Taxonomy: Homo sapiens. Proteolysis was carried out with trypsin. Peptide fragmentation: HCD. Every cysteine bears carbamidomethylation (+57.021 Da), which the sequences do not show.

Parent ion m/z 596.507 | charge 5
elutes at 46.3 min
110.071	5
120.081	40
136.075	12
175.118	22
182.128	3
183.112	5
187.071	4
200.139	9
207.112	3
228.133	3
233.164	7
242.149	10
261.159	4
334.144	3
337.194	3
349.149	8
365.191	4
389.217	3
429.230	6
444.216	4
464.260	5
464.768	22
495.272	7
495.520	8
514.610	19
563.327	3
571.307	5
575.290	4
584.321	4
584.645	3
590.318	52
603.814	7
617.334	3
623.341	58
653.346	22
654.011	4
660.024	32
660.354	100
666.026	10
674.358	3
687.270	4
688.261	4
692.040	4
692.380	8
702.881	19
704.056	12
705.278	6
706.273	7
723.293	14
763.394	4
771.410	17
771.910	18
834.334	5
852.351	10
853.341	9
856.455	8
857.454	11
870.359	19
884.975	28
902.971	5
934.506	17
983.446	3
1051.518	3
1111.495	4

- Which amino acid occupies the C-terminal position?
  R, that is, arginine.

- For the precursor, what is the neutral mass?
  Neutral mass: 2977.499 Da; formula: (m/z − 1.00728) × 5.

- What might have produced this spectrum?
  YGQSTGEFLQVGGIHVVYDLSRKPGDR, probability 99%

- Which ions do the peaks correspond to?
  623.341 [y17^3], 590.318 [y16^3], 120.081 [F immonium], 884.975 [y16^2], 464.768 [y8^2], 175.118 [y1], 653.346 [y11^2], 870.359 [b8], 702.881 [y12^2], 514.610 [y13^3], 771.910 [y13^2 isotope], 771.410 [y13^2], 934.506 [y17^2], 723.293 [b7], 136.075 [Y immonium], 242.149 [int(LQ)], 666.026 [y18^3], 852.351 [b8-H2O], 200.139 [int(QV-CO)], 853.341 [b8-NH3], 856.455 [y15^2], 349.149 [b3], 233.164 [int(FL-CO)], 603.814 [y10^2], 706.273 [b7-NH3], 705.278 [b7-H2O], 110.071 [H immonium], 571.307 [y15^3], 187.071 [int(GE)], 365.191 [int(GGIH)], 261.159 [int(FL)], 1111.495 [b10], 444.216 [y4], 983.446 [b9], 389.217 [int(FLQ)], 228.133 [int(QV)]

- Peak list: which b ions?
  b3, b7, b8, b9 and b10.

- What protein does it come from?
  5'-nucleotidase (NT5E, P21589), residues 442 to 468.

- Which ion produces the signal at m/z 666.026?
  The m/z 666.026 peak is y18^3, meaning the last 18 residues (QVGGIHVVYDLSRKPGDR), charge 3+.